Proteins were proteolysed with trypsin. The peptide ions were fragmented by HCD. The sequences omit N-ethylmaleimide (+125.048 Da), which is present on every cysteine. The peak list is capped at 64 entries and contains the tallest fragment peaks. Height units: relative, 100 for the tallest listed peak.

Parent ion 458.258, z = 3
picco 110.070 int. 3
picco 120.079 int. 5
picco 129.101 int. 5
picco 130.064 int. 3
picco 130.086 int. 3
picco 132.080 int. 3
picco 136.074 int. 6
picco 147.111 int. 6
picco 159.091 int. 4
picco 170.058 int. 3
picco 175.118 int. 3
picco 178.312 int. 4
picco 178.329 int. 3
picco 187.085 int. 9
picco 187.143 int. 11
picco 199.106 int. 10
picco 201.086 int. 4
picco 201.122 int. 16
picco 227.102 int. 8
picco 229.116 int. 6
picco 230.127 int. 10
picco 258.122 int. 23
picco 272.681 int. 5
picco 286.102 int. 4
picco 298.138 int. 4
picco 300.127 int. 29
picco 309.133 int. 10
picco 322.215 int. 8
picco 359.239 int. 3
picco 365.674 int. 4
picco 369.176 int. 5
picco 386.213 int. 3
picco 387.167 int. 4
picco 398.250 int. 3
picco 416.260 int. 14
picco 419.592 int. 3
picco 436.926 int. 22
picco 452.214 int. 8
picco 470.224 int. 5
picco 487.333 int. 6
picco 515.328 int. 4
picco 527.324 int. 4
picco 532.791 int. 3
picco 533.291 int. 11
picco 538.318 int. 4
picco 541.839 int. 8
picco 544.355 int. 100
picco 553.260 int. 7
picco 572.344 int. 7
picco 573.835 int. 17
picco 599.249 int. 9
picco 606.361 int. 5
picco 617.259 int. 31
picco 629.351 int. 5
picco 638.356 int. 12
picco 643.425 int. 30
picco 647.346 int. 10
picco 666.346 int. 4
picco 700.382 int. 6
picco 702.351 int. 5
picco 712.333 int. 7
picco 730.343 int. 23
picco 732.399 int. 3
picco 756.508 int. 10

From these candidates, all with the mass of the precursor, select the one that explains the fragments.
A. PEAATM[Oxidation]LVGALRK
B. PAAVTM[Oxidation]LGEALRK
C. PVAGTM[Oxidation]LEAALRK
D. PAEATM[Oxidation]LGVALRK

Best fit: A
How many b and y ions match? 16 for A, 4 for B, 3 for C and 12 for D.

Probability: 99%
Labelled peaks:
* 129.101 = y1-H2O
* 130.086 = y1-NH3
* 147.111 = y1
* 199.106 = a2
* 201.086 = internal EA
* 227.102 = b2
* 272.681 = y5²⁺
* 298.138 = b3
* 322.215 = y6²⁺
* 369.176 = b4
* 398.250 = internal GALR
* 436.926 = precursor-CH4SO³⁺
* 452.214 = b5-H2O
* 470.224 = b5
* 487.333 = y4
* 527.324 = y5-NH3
* 538.318 = y10²⁺
* 541.839 = y11-CH4SO²⁺
* 544.355 = y5
* 553.260 = b6-CH4SO
* 573.835 = y11²⁺
* 599.249 = b6-H2O
* 606.361 = y12-CH4SO²⁺
* 617.259 = b6
* 629.351 = y12-H2O²⁺
* 638.356 = y12²⁺
* 643.425 = y6
* 666.346 = b7-CH4SO
* 702.351 = a7
* 712.333 = b7-H2O
* 730.343 = b7
* 756.508 = y7